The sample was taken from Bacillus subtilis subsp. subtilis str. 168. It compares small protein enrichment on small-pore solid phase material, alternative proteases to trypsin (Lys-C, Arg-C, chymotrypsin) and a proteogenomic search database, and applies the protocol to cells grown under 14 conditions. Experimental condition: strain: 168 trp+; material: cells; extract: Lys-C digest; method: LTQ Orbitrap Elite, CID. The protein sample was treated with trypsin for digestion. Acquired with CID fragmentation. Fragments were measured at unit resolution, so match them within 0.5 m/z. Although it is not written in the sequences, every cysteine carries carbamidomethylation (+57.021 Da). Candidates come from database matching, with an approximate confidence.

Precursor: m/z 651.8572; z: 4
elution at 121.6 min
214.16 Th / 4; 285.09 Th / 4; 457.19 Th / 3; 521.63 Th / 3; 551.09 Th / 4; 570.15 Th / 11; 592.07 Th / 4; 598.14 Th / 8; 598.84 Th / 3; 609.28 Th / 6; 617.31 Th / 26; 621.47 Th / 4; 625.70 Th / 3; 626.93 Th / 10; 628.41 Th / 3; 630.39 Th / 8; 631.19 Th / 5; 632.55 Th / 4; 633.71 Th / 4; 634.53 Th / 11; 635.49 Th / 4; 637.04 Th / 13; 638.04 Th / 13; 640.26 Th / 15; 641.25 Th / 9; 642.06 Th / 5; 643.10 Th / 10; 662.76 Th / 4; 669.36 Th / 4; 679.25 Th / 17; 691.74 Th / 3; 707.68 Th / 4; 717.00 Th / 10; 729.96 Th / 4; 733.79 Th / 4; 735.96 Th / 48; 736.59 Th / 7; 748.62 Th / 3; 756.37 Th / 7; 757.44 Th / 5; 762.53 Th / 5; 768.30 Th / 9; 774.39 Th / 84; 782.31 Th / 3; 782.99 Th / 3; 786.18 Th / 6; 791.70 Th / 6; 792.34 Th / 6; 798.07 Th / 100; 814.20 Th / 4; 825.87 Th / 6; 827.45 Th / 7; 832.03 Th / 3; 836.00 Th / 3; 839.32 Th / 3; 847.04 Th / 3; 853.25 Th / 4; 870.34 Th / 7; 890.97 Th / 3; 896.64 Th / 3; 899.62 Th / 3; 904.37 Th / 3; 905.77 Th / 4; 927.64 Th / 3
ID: [Carbamyl]-GLADGLVSGAAHSTADTVRPALQIIK 85%
Mods: carbamylation on the N-terminus | Molecular formula: C112H190N34O37 | Calculated monoisotopic mass: 2603.4031 Da | Share of listed intensity explained: 55% | Bonds covered: 8 of 25 | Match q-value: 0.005 | Protein: Phosphate acetyltransferase (pta, P39646) | Position in protein: 116-141 | Precursor neutral mass: 2603.400 Da | Residues whose order the peaks leave open: G1-L2, A10-K26
Marked peaks: 214.16 [b2] | 285.09 [b3] | 457.19 [b5] | 570.15 [b6 or y10 2+] | 617.31 [y18 3+] | 669.36 [b7] | 679.25 [y20 3+] | 717.00 [y21 3+] | 735.96 [y22 3+] | 756.37 [b8] | 768.30 [y23-H2O 3+] | 774.39 [y23 3+] | 798.07 [y24 3+] | 896.64 [y17 2+]